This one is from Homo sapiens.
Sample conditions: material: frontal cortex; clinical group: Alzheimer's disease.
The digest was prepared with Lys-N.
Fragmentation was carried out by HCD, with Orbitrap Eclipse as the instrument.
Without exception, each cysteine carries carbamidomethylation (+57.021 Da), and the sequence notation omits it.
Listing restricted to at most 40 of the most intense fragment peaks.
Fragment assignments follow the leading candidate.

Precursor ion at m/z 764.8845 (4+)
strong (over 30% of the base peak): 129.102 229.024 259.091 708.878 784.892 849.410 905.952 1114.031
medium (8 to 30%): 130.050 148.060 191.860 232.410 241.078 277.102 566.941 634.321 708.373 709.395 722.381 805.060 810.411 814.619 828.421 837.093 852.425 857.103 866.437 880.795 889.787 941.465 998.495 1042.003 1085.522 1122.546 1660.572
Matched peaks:
849.410,b14++
259.091,y2-H2O
784.892,b13++
905.952,b15++
1114.031,b20++
998.495,b17++
148.060,y1
941.465,b16++
889.787,b25+++
1085.522,b19++
852.425,b7-NH3
828.421,b23+++
1042.003,b18++
130.050,y1-H2O
277.102,y2
Peptide: KRQAQQERDELADEIANSSGKGALALEE
Match confidence: fairly high, 90%
Calculated mass: 3055.5170 Da; Cleavages seen: 12 of 27; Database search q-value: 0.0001; Source protein: Myosin-9 (MYH9, P35579); Location: 1696-1723; Neutral mass: 3055.509 Da; Order not shown by the fragments: K1-D13, K21-A23, L24-A25